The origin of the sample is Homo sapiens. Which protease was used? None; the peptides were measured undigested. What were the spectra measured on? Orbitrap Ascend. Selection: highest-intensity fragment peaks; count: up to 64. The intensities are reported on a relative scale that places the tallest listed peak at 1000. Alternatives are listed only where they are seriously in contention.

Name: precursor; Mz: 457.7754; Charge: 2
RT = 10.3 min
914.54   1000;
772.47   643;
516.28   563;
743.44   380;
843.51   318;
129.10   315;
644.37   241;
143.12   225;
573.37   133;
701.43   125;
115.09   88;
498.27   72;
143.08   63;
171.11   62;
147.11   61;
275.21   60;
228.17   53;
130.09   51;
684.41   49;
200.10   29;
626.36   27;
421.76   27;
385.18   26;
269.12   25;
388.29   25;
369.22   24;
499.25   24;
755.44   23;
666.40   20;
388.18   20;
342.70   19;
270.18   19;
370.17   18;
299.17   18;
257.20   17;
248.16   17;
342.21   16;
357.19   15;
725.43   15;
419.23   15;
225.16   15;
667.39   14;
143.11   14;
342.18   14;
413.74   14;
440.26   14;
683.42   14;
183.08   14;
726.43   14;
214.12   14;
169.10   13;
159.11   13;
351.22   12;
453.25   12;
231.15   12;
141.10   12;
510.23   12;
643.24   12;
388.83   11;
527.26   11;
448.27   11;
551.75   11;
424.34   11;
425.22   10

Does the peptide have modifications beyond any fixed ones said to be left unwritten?
No reportable modification.

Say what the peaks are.
115.09 [a2], 129.10 [y1-H2O], 130.09 [y1-NH3], 143.08 [b2], 147.11 [y1], 214.12 [b3], 257.20 [y2-H2O], 275.21 [y2], 299.17 [NAI internal], 342.18 [b4], 342.70 [y6-NH3++], 351.22 [y6++], 385.18 [AAQN internal], 388.29 [y3], 413.74 [y8-NH3++], 510.23 [b6-NH3], 527.26 [b6], 573.37 [y5], 684.41 [y6-NH3], 701.43 [y6], 755.44 [y7-NH3], 772.47 [y7], 843.51 [y8], 914.54 [parent]

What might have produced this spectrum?
  AAAQNAIKK - 99%
Further peaks fit a co-eluting peptide: AVVKPGNTK (2+), giving 171.11 [b2], 248.16 [y2], 270.18 [b3], 419.23 [y4], 516.28 [y5], 644.37 [y6], 666.40 [b7], 743.44 [y7]